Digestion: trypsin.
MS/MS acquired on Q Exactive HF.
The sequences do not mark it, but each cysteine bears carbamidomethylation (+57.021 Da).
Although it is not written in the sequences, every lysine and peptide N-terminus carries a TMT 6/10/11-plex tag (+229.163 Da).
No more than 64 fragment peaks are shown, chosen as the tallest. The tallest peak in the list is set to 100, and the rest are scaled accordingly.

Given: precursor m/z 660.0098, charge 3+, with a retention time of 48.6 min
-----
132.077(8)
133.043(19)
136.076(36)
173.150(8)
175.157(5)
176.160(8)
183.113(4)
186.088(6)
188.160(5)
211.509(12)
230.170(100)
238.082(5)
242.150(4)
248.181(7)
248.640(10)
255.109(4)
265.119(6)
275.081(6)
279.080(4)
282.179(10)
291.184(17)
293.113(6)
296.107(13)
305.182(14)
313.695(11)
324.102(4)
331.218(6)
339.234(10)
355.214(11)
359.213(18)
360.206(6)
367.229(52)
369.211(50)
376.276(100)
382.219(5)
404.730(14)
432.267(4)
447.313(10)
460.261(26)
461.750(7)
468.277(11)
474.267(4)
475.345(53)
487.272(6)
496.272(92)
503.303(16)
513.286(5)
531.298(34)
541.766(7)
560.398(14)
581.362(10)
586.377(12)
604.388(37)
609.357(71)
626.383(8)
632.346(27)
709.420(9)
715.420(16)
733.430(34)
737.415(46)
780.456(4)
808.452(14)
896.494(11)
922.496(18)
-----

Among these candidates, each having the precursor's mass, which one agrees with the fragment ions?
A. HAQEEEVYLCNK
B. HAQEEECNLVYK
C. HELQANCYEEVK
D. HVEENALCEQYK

Which one? C, HELQANCYEEVK. In terms of matched b and y ions, the counts are 4 for A, 3 for B, 17 for C and 2 for D.

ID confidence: 99%
What each peak is: C(cam) immonium = 133.04 | Y immonium = 136.08 | AN internal = 186.09 | intact tag = 230.17 | LQ internal = 242.15 | b2(2+) = 248.64 | YE-CO internal = 265.12 | NC internal = 275.08 | YE internal = 293.11 | CY-CO internal = 296.11 | b3(2+) = 305.18 | CY internal = 324.10 | a1 = 339.23 | b4-H2O(2+) = 360.21 | b1 = 367.23 | b4(2+) = 369.21 | y1 = 376.28 | b5(2+) = 404.73 | b6(2+) = 461.75 | a2 = 468.28 | y2 = 475.35 | b2 = 496.27 | b7(2+) = 541.77 | a3 = 581.36 | y3-H2O = 586.38 | y3 = 604.39 | b3 = 609.36 | a4 = 709.42 | y4-H2O = 715.42 | y4 = 733.43 | b4 = 737.42 | a5 = 780.46 | b5 = 808.45 | y5 = 896.49 | b6 = 922.50